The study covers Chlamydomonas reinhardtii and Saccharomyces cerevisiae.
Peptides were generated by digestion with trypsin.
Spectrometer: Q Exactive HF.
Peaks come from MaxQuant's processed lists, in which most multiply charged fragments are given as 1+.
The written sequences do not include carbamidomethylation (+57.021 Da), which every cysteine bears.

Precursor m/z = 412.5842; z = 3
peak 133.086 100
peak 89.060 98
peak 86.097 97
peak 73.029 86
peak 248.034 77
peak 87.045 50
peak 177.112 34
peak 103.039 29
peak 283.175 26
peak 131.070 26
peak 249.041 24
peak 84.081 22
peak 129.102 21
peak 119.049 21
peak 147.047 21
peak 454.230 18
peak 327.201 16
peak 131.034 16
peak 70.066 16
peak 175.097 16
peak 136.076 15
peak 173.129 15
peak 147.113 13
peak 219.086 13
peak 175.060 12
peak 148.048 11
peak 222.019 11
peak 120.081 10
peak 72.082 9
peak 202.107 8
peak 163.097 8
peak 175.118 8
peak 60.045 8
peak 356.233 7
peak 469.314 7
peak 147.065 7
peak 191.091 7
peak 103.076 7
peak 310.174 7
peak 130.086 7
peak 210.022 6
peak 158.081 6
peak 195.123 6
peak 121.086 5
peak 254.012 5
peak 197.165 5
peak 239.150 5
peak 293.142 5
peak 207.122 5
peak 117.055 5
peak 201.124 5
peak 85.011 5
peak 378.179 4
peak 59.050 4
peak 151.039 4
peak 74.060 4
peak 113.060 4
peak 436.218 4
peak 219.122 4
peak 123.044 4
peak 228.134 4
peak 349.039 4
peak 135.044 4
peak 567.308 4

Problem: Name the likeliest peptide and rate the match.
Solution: KNILLSIGSYK - 99%

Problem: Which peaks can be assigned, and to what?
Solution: 60.045 is immonium S | 74.060 is y1++ | 84.081 is immonium K-NH3 | 86.097 is immonium L/I | 129.102 is y1-H2O | 130.086 is y1-NH3 | 136.076 is immonium Y | 147.113 is y1 | 310.174 is y2 | 356.233 is b3 | 436.218 is y4-H2O | 454.230 is y4 | 469.314 is b4 | 567.308 is y5